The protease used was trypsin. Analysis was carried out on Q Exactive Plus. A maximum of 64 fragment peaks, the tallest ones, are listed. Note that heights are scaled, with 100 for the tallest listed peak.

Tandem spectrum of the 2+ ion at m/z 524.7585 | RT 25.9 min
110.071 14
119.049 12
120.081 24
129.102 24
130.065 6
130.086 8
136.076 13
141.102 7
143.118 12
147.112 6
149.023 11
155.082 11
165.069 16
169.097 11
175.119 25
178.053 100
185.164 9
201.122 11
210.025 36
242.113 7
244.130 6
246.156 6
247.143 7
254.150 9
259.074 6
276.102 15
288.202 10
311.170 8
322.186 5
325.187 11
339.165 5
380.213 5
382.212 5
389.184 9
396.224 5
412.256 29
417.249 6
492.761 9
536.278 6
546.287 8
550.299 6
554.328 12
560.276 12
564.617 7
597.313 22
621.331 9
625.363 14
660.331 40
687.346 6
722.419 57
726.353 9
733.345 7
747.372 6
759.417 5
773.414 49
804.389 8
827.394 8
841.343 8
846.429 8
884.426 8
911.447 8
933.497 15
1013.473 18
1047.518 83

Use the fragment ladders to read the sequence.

Given a precursor m/z of 524.7585 and a charge of 2+, the neutral mass equals 1047.502 Da.

y series (read from the C-terminus; start 19.018, water plus a proton):
y1 175.119: +156.101 = R
y2 288.202: +113.083 = L/I
y3 417.249: +129.047 = E
y4 546.287: +129.038 = E
y5 660.331: +114.044 = N
y6 773.414: +113.083 = L/I
MH+ minus the last y ion: 275.10 = tentatively M(+15.99) + Q, order unknown

b ladder, starting at 1.007 for a proton, read from the N-terminus:
b2 276.102: +275.095 = tentatively M(+15.99) + Q, order unknown
b3 389.184: +113.082 = L/I

Result: <275.095>LNEELR, incomplete where a mass is shown. Any L could be I.

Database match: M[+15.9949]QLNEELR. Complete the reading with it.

- M[+15.9949]Q: calculated 275.094, observed 275.095
Total: 1047.502 Da calculated, 1047.502 Da from the precursor.

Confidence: very high
Fragment matches: 175.119 (y1), 259.074 (b2-NH3), 276.102 (b2), 288.202 (y2), 325.187 (b3-CH4SO), 389.184 (b3), 417.249 (y3), 492.761 (precursor-CH4SO^2+), 546.287 (y4), 660.331 (y5), 773.414 (y6)